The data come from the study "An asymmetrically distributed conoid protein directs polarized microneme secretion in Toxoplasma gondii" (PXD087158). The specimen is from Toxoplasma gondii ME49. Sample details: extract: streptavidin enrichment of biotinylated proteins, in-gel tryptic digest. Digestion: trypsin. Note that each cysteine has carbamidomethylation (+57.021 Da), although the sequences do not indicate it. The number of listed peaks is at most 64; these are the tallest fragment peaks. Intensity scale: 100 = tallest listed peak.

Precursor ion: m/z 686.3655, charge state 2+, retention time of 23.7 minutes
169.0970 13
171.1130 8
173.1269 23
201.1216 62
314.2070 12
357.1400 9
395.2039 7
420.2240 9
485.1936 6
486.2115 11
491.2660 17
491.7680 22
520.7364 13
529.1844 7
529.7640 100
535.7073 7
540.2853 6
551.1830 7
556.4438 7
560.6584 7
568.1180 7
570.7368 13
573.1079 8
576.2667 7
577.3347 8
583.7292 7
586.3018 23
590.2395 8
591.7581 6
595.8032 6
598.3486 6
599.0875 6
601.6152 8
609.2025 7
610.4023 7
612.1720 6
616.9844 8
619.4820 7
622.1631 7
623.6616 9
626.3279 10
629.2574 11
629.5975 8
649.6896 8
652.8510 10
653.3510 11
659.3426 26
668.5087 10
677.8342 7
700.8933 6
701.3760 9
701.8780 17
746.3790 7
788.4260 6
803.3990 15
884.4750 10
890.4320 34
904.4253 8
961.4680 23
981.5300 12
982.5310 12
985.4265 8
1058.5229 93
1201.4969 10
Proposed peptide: TVLPASGSPGASATR 99%
Calculated mass: 1370.7154 Da; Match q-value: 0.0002; Protein's organism: Toxoplasma gondii
Assignments:
169.0970 13 int. PA
171.1130 8 none
173.1269 23 a2+
201.1216 62 b2+
314.2070 12 b3+
357.1400 9 none
395.2039 7 none
420.2240 9 none
485.1936 6 none
486.2115 11 none
491.2660 17 none
491.7680 22 none
520.7364 13 none
529.1844 7 none
529.7640 100 y12++
535.7073 7 none
540.2853 6 none
551.1830 7 none
556.4438 7 none
560.6584 7 none
568.1180 7 none
570.7368 13 none
573.1079 8 none
576.2667 7 none
577.3347 8 none
583.7292 7 none
586.3018 23 y13++
590.2395 8 none
591.7581 6 none
595.8032 6 none
598.3486 6 none
599.0875 6 none
601.6152 8 none
609.2025 7 none
610.4023 7 none
612.1720 6 none
616.9844 8 none
619.4820 7 none
622.1631 7 none
623.6616 9 none
626.3279 10 none
629.2574 11 none
629.5975 8 none
649.6896 8 none
652.8510 10 none
653.3510 11 none
659.3426 26 y7+
668.5087 10 none
677.8342 7 none
700.8933 6 none
701.3760 9 none
701.8780 17 none
746.3790 7 y8+
788.4260 6 none
803.3990 15 y9+
884.4750 10 none
890.4320 34 y10+
904.4253 8 none
961.4680 23 y11+
981.5300 12 none
982.5310 12 none
985.4265 8 none
1058.5229 93 y12+
1201.4969 10 none